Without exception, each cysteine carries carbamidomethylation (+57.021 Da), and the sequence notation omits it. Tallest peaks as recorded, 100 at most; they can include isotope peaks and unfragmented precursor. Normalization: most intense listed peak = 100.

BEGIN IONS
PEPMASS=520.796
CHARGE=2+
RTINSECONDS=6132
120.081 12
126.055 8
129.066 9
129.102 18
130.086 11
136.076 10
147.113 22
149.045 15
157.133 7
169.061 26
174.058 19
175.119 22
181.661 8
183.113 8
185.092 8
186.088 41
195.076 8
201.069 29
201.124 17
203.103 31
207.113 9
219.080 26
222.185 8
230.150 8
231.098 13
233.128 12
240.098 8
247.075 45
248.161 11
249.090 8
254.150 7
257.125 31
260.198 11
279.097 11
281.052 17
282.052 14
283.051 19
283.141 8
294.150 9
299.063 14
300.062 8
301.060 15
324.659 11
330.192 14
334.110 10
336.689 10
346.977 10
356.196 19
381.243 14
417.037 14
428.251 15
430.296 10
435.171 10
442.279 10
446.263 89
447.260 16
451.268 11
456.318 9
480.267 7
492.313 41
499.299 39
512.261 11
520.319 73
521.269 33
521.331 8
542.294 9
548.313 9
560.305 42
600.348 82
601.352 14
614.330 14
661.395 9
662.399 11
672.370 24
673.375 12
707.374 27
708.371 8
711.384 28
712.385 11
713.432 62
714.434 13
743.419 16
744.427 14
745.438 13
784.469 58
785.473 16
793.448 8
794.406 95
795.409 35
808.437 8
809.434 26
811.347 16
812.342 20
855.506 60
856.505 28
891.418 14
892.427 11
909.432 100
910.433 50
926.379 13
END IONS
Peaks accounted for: y1+ at 175.119, y4+ at 442.279, y5+ at 499.299, y6+ at 600.348, y7+ at 713.432, y8+ at 784.469, y9+ at 855.506, b2+ at 186.088, b3+ at 257.125, b6+ at 542.294, b2-NH3+ at 169.061, b3-NH3+ at 240.098, int(GPV) at 254.150, y6+ 13C at 601.352, y7+ 13C at 714.434, y8+ 13C at 785.473, y9+ 13C at 856.505
Suggested sequence: GQAALTGPVAR
Chance of being right: 99%
Calculated mass: 1039.5774 Da
Bond coverage: 7 of 10
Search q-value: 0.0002
Source protein: Conserved hypothetical alanine and leucine rich protein (Rv3603c, O06279)
Protein's organism: Mycobacterium tuberculosis
Another precursor seems to contribute: MDSFNPTTK [z=2] - y1+ at 147.113, b2+ at 247.075, y2+ at 248.161, b3+ at 334.110, y4+ at 446.263, y5+ at 560.305, y6+ at 707.374, y7+ at 794.406, y8+ at 909.432

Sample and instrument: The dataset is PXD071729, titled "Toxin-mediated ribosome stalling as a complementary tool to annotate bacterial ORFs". The sample analysed here came from Mycobacterium tuberculosis H37Rv. Proteolysis was carried out with trypsin. Spectra from Orbitrap Eclipse.